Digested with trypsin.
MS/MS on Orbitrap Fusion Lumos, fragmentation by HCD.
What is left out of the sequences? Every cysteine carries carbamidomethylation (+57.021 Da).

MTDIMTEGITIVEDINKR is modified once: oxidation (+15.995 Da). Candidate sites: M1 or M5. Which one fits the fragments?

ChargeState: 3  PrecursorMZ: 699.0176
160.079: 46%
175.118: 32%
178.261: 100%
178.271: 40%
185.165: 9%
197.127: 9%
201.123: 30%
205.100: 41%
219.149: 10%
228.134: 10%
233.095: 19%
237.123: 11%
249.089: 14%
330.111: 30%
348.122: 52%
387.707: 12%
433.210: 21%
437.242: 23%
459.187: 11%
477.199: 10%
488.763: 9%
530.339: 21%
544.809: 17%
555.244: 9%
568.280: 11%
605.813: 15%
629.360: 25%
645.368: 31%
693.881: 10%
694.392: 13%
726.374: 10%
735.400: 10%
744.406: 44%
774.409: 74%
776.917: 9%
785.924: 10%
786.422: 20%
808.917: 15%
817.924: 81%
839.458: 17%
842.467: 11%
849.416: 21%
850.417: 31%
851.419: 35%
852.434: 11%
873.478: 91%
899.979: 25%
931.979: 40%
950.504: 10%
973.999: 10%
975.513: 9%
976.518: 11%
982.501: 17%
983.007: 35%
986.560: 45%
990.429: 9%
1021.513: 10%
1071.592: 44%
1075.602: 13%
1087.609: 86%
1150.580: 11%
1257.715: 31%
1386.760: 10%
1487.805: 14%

Checked against b3 at 348.122, y14++ at 817.924 and y16++ at 931.979: M5 fits, no fit for M1. Assigned site M5: MTDIM(ox)TEGITIVEDINKR.

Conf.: firm, 99%
Labelled peaks:
ion	m/z
y1	175.118
y4	530.339
y5	645.368
y6	774.409
y6++	387.707
y7	873.478
y7++	437.242
y8	986.560
y9	1087.609
y11	1257.715
y11++	629.360
y12	1386.760
y12++	693.881
y13	1487.805
y13++	744.406
y14++	817.924
y16++	931.979
y17++	982.501
b2	233.095
b3	348.122
y13-H2O++	735.400
y14-CH4SO++	785.924
y14-H2O++	808.917
y16-CH4SO++	899.979
y17-CH4SO++	950.504
b3-H2O	330.111
b9-H2O	990.429
a2	205.100
internal IN	228.134
internal M(ox)T	249.089
internal TDIM(ox)	477.199
y14-CH4SO++ iso1	786.422
y17++ iso1	983.007